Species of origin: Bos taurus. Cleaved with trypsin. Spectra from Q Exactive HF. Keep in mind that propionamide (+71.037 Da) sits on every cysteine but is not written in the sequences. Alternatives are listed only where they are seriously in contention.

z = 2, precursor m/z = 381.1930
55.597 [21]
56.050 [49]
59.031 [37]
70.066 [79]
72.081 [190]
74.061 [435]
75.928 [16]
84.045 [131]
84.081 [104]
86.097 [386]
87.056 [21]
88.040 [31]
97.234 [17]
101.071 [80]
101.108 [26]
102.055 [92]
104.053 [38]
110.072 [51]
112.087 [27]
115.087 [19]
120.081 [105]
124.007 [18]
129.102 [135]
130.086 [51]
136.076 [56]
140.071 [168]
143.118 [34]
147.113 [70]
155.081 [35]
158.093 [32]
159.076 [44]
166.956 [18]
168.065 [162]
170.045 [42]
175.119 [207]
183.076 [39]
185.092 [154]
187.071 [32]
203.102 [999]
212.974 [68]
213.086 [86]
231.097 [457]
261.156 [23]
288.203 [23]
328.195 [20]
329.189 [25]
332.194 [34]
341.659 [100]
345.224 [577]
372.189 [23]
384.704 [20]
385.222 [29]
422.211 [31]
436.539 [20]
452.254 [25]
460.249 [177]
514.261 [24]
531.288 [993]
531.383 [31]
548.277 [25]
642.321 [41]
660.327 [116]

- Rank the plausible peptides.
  {"TEADGLR": 0.99}

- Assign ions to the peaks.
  {"y1": 175.12, "y2": 288.20, "y3": 345.22, "y4": 460.25, "y5": 531.29, "y6": 660.33, "b2": 231.10, "y1-17": 158.09, "y3-17": 328.20, "y5-17": 514.26, "y6-18": 642.32, "b2-18": 213.09, "a1": 74.06, "a2": 203.10, "precursor-18^2": 372.19, "int AD-28": 159.08, "int AD": 187.07, "imm(E-18)": 84.05, "imm(L/I)": 86.10, "imm(D)": 88.04, "imm(E)": 102.06, "imm(R-17)": 112.09}

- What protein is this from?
  Adipocyte plasma membrane-associated protein (APMAP, Q3T0E5), residues 2 to 8 (not unique: other genes encoding it, 1).